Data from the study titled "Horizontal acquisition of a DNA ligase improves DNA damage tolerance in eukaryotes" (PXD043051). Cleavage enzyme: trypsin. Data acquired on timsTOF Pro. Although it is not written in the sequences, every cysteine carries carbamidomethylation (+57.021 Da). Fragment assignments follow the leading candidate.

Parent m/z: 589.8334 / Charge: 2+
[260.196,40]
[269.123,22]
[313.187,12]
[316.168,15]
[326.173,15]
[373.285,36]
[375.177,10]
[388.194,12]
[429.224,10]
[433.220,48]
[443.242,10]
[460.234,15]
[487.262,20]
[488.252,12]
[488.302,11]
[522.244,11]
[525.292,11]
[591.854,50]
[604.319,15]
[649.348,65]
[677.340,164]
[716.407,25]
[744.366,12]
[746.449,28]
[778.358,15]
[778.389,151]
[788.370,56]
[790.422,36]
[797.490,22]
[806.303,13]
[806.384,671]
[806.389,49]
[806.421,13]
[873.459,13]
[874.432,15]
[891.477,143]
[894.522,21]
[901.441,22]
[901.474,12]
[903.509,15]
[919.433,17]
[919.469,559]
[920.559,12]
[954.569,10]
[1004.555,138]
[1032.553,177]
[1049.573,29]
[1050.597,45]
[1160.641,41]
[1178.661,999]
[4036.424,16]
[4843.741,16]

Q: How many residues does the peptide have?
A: Residue count: 9.

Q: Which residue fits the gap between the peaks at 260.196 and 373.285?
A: Observed difference: 113.089. Matching residue: leucine or isoleucine (L/I). Residue mass: 113.084.

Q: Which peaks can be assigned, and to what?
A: 260.196 -> y2+ +IK; 373.285 -> y3+ +L; 746.449 -> y6+ +PFE; 433.220 -> b3+ +ERF; 677.340 -> b5+ +PF; 806.384 -> b6+ +E; 919.469 -> b7+ +L; 460.234 -> b7++; 1032.553 -> b8+ +I; 269.123 -> b2-NH3+; 788.370 -> b6-H2O+; 649.348 -> a5+; 778.389 -> a6+; 891.477 -> a7+; 1004.555 -> a8+; 1178.661 -> prec+

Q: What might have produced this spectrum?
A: ERFPFELIK (prob. 0.98)

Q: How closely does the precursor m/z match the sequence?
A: With a calculated m/z of 589.8320, the error comes to +2.3 ppm.

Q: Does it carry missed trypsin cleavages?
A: The chain stayed uncut after R2, which makes 1.